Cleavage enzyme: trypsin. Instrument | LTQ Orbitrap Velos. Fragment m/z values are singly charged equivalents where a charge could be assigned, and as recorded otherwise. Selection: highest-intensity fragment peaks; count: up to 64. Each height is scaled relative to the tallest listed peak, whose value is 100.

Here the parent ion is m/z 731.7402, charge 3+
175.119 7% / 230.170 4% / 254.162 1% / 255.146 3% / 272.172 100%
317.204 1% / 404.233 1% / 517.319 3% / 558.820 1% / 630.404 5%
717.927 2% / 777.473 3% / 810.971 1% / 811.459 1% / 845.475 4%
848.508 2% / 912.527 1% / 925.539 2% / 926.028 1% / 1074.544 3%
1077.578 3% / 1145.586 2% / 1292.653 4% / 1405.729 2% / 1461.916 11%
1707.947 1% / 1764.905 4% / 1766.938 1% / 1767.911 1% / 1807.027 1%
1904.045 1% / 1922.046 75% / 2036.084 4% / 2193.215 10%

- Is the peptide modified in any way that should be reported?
  Yes, as follows: a TMT 6/10/11-plex tag on the N-terminus and a TMT 6/10/11-plex tag on K10.

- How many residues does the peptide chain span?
  Number of residues: 16.

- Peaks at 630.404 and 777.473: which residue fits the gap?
  The interval measures 147.069 and matches phenylalanine (F), residue mass 147.068.

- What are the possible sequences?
  (tmt)-SSIIFAGGDK(tmt)WSVDPR (firm)

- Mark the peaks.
  175.119  y1
230.170  tag ion
254.162  y2-H2O
255.146  y2-NH3
272.172  y2
317.204  b1
404.233  b2
517.319  b3
558.820  y7²⁺
630.404  b4
717.927  b10²⁺
777.473  b5
845.475  b12-H2O²⁺
848.508  b6
1077.578  b9
1707.947  b12
1807.027  b13
1904.045  b14-H2O
1922.046  b14
2193.215  p

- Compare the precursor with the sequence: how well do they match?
  The calculated value is m/z 731.7405, and the resulting error is -0.4 ppm.